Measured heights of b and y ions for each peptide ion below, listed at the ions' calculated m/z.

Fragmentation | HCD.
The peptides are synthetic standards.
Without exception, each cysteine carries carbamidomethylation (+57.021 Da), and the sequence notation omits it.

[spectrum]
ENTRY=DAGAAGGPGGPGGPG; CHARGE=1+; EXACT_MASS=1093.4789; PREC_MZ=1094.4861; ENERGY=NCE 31
173.0921; 14 <y2>
230.1135; 9 <y3>
287.1350; 3 <y4>
315.1299; 5 <b4>
384.1878; 70 <y5>
441.2092; 33 <y6>
498.2307; 6 <y7>
500.2100; 11 <b7>
595.2834; 100 <y8>
652.3049; 40 <y9>
654.2842; 3 <b9>
709.3264; 26 <y10>
711.3057; 17 <b10>
780.3635; 10 <y11>
851.4006; 4 <y12>
865.3799; 3 <b12>
908.4221; 6 <y13>
922.4013; 10 <b13>

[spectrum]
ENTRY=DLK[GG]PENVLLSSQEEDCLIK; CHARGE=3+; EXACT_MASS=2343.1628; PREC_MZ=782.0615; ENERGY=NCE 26
147.1128; 30 <y1>
229.1183; 13 <b2>
260.1969; 12 <y2>
373.2809; 7 <y3>
455.7351; 16 <b7^2+>
471.2562; 100 <b3>
512.2771; 19 <b8^2+>
533.3116; 10 <y4>
561.2608; 11 <y9^2+>
568.8192; 12 <b9^2+>
604.7768; 9 <y10^2+>
648.3385; 18 <y5>
777.3811; 43 <y6>
906.4237; 61 <y7>
910.4629; 61 <b7>
937.4642; 43 <y16^2+>
1023.5469; 56 <b8>
1034.4823; 24 <y8>
1042.9939; 9 <b17^2+>
1058.5332; 19 <y17^2+>
1121.5143; 50 <y9>
1136.6310; 16 <b9>
1208.5464; 92 <y10>
1223.6631; 12 <b10>
1321.6304; 37 <y11>

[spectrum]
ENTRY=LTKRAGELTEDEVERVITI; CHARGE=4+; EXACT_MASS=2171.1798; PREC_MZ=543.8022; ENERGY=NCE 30
132.1019; 56 <y1>
215.1390; 17 <b2>
233.1496; 55 <y2>
378.7218; 4 <b7^2+>
435.2638; 9 <b8^2+>
485.7876; 13 <b9^2+>
550.3090; 21 <b10^2+>
576.6356; 100 <b15^3+>
601.4032; 4 <y5>
607.8224; 43 <b11^2+>
609.6584; 87 <b16^3+>
610.6583; 12 <y16^3+>
647.3531; 14 <b17^3+>
672.3437; 30 <b12^2+>
681.0356; 12 <b18^3+>
721.8779; 6 <b13^2+>
730.4457; 23 <y6>
756.4363; 10 <b7>
829.5142; 9 <y7>
864.4498; 22 <b15^2+>
869.5203; 8 <b8>
913.9839; 51 <b16^2+>
915.4838; 8 <y16^2+>
970.5260; 17 <b17^2+>

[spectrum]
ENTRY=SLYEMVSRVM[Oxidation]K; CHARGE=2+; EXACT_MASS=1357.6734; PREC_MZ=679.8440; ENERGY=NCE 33
147.1128; 14 <y1>
201.1234; 79 <b2>
294.1482; 16 <y2>
364.1867; 36 <b3>
368.2127; 2 <y6^2+>
393.2166; 8 <y3>
433.7330; 11 <y7^2+>
483.7393; 2 <b8^2+>
493.2293; 28 <b4>
498.2543; 10 <y8^2+>
549.3177; 10 <y4>
579.7859; 41 <y9^2+>
624.2698; 5 <b5>
636.3497; 71 <y5>
723.3382; 2 <b6>
735.4182; 72 <y6>
866.4587; 100 <y7>
966.4713; 22 <b8>
995.5012; 80 <y8>
1065.5398; 7 <b9>
1158.5646; 48 <y9>
1212.5752; 3 <b10>

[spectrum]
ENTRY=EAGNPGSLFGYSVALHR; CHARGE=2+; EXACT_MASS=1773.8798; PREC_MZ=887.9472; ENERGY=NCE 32
175.1190; 29 <y1>
201.0870; 9 <b2>
258.1085; 6 <b3>
312.1779; 27 <y2>
372.1514; 15 <b4>
425.2619; 14 <y3>
469.2041; 2 <b5>
496.2990; 23 <y4>
525.2800; 3 <y9^2+>
526.2256; 3 <b6>
581.8220; 1 <y10^2+>
595.3674; 11 <y5>
613.2576; 3 <b7>
625.3380; 4 <y11^2+>
653.8488; 4 <y12^2+>
682.3995; 35 <y6>
702.3751; 97 <y13^2+>
726.3417; 5 <b8>
759.3966; 4 <y14^2+>
787.9073; 2 <y15^2+>
845.4628; 21 <y7>
873.4101; 3 <b9>
902.4843; 99 <y8>
1049.5527; 100 <y9>
1162.6367; 33 <y10>
1249.6688; 27 <y11>
1306.6902; 25 <y12>
1403.7430; 80 <y13>
1574.8074; 2 <y15>

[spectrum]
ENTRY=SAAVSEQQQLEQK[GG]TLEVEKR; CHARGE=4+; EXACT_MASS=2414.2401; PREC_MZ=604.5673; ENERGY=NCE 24
159.0764; 36 <b2>
175.1190; 3 <y1>
230.1135; 40 <b3>
329.1819; 12 <b4>
496.2790; 4 <y11^3+>
558.8222; 4 <y8^2+>
624.3376; 9 <y14^3+>
667.3517; 7 <y15^3+>
687.3728; 14 <y10^2+>
696.3624; 100 <y16^3+>
729.3853; 50 <y17^3+>
743.9149; 16 <y11^2+>
747.7167; 7 <b19^3+>
753.0643; 61 <y18^3+>
807.9441; 13 <y12^2+>
871.9734; 18 <y13^2+>
936.0027; 18 <y14^2+>
1044.0400; 30 <y16^2+>

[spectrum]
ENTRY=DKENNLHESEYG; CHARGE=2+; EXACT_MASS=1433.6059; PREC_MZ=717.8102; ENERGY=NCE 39
239.1026; 100 <y2>
244.1292; 45 <b2>
373.1718; 38 <b3>
417.6851; 12 <y7^2+>
426.2039; 35 <b7^2+>
487.2147; 10 <b4>
490.7253; 41 <b8^2+>
534.2413; 23 <b9^2+>
598.7626; 12 <b10^2+>
601.2576; 16 <b5>
680.2942; 9 <b11^2+>
714.3417; 23 <b6>
721.2787; 32 <y6>
834.3629; 17 <y7>
851.4006; 24 <b7>
980.4432; 13 <b8>
1062.4487; 4 <y9>
1067.4752; 8 <b9>
1191.4912; 5 <y10>
1196.5178; 8 <b10>

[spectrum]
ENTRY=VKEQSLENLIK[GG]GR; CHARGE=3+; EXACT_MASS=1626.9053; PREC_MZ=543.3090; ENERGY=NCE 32
175.1190; 4 <y1>
228.1707; 6 <b2>
232.1404; 24 <y2>
294.1848; 10 <y4^2+>
343.1976; 1 <b6^2+>
350.7269; 4 <y5^2+>
357.2133; 4 <b3>
407.7189; 2 <b7^2+>
464.7404; 5 <b8^2+>
472.2696; 1 <y7^2+>
474.2783; 100 <y3>
485.2718; 4 <b4>
521.2824; 4 <b9^2+>
572.3038; 8 <b5>
587.3624; 98 <y4>
685.3879; 8 <b6>
700.4464; 22 <y5>
764.9257; 4 <y12^2+>
814.4894; 28 <y6>
928.4734; 33 <b8>
943.5320; 9 <y7>
1041.5575; 12 <b9>
1056.6160; 2 <y8>
1143.6481; 3 <y9>
1154.6416; 1 <b10>

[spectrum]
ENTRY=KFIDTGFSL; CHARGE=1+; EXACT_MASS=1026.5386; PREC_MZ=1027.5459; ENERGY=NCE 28
219.1339; 4 <y2>
276.1707; 9 <b2>
366.2024; 6 <y3>
389.2547; 32 <b3>
504.2816; 80 <b4>
524.2715; 10 <y5>
605.3293; 42 <b5>
639.2985; 9 <y6>
662.3508; 30 <b6>
752.3825; 13 <y7>
809.4192; 100 <b7>
896.4512; 65 <b8>
899.4509; 6 <y8>